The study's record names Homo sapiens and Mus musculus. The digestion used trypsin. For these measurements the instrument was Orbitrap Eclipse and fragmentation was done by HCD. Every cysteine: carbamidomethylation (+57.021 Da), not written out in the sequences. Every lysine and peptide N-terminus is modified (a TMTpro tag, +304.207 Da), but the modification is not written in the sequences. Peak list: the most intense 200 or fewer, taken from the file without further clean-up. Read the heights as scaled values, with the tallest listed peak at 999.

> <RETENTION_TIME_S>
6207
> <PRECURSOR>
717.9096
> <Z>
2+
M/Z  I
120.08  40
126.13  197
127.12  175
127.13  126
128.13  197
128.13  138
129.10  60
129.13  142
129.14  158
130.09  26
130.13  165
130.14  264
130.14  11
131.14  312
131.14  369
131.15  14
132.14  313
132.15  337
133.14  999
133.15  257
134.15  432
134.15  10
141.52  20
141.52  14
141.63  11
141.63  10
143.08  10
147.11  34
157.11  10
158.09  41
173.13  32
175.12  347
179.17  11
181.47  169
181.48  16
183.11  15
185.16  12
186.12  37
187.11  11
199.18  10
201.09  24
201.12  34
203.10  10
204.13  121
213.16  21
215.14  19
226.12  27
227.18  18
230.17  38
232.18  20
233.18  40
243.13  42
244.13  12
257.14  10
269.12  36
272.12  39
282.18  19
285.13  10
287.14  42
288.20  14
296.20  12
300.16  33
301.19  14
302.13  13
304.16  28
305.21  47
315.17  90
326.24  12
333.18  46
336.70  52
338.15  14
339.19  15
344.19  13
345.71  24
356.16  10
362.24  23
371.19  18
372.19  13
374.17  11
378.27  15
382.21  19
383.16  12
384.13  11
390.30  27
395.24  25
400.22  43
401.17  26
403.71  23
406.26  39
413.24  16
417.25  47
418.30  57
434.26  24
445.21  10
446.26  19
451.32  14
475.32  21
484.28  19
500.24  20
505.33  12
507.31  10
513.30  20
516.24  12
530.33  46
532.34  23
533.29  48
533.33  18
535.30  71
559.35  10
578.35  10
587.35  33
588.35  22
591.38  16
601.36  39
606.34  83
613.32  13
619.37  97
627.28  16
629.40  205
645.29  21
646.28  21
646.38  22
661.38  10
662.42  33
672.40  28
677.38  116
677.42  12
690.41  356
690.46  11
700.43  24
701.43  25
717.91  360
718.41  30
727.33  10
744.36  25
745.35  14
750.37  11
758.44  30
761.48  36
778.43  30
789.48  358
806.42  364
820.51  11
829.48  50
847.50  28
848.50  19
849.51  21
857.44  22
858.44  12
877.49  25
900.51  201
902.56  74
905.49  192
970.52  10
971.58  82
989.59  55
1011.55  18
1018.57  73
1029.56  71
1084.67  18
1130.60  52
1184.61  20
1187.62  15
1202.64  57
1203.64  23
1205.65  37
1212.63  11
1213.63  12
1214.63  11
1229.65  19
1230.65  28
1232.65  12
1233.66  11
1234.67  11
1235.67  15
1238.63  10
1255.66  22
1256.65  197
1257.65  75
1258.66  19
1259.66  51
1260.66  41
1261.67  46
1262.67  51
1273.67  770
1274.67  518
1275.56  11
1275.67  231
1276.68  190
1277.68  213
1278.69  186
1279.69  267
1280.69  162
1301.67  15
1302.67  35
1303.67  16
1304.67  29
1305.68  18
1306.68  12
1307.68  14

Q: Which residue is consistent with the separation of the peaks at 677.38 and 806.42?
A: The difference is 129.04, which corresponds to glutamate (E), residue mass 129.04.

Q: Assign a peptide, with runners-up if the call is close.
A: TEAAEVLLER
Certainty: firm

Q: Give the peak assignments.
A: 175.12 -> y1 +R, 304.16 -> y2 +E, 417.25 -> y3 +L, 530.33 -> y4 +L, 629.40 -> y5 +V, 758.44 -> y6 +E, 829.48 -> y7 +A, 900.51 -> y8 +A, 1029.56 -> y9 +E, 406.26 -> b1 +T, 535.30 -> b2 +E, 606.34 -> b3 +A, 677.38 -> b4 +A, 806.42 -> b5 +E, 905.49 -> b6 +V, 1018.57 -> b7 +L, 157.11 -> y1-H2O, 158.09 -> y1-NH3, 287.14 -> y2-NH3, 400.22 -> y3-NH3, 513.30 -> y4-NH3, 1011.55 -> y9-H2O, 378.27 -> a1, 507.31 -> a2, 578.35 -> a3, 778.43 -> a5, 877.49 -> a6, 717.91 -> p^2, 272.12 -> internal-EAA, 300.16 -> internal-AEV, 326.24 -> internal-VLL, 371.19 -> internal-AAEV, 401.17 -> internal-EAAE, 413.24 -> internal-AEVL, 305.21 -> tag ion, 126.13 -> reporter, 127.12 -> reporter, 127.13 -> reporter, 128.13 -> reporter, 128.13 -> reporter, 129.13 -> reporter, 129.14 -> reporter, 130.13 -> reporter, 130.14 -> reporter, 130.14 -> reporter, 131.14 -> reporter, 131.14 -> reporter, 131.15 -> reporter, 132.14 -> reporter, 132.15 -> reporter, 133.14 -> reporter, 133.15 -> reporter, 134.15 -> reporter, 134.15 -> reporter, 718.41 -> p^2 M+1

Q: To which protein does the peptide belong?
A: 3-hydroxyisobutyryl-CoA hydrolase, mitochondrial (Hibch, Q8QZS1, Mus musculus), residues 32 to 41.

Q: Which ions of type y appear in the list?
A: y1, y2, y3, y4, y5, y6, y7, y8 and y9.

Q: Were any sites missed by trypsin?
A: None were missed.